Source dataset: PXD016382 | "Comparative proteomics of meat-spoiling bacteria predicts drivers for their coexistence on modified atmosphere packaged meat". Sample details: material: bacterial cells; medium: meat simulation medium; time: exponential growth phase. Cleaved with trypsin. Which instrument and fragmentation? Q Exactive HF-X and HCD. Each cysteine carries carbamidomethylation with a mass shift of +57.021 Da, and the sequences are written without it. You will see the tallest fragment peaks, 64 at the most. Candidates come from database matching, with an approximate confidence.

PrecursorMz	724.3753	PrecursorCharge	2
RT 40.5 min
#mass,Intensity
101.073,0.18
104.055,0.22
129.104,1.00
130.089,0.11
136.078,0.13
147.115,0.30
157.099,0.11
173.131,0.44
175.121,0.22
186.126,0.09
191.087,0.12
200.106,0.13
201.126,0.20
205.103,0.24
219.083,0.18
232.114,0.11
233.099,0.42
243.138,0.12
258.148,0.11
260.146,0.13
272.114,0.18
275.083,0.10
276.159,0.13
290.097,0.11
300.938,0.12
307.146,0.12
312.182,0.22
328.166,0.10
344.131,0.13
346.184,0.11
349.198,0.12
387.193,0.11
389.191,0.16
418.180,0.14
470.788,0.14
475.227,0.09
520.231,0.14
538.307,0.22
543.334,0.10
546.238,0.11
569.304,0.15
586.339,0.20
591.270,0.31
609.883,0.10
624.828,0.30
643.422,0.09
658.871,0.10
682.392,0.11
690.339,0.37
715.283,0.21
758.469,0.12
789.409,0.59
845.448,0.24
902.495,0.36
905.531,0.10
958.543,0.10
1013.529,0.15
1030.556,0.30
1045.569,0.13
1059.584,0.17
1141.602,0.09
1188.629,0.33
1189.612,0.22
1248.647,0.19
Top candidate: MSAQQIVVADEEK, probability 90%
Formula: C60H102N16O23S | Precursor mass error: +23.2 ppm | Matched intensity: 43% | Cleavages seen: 9 of 12 | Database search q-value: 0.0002 | Protein match: Foldase protein PrsA (prsA, A0A2R7ZZ56) | Species: Carnobacterium divergens | Residues the ladder does not order: M1-S2, A3-Q4, D10-E11
Peak annotations:
- 101.07: imm(Q)
- 104.06: imm(M)
- 129.10: y1-H2O+
- 130.09: y1-NH3+
- 147.12: y1+
- 191.09: a2+
- 219.08: b2+
- 258.15: y2-H2O+
- 272.11: b3-H2O+
- 276.16: y2+
- 328.17: int AQQ
- 387.19: y3-H2O+
- 418.18: b4+
- 520.23: y4+
- 546.24: b5+
- 591.27: y5+
- 690.34: y6+
- 789.41: y7+
- 902.50: y8+
- 1013.53: y9-NH3+
- 1030.56: y9+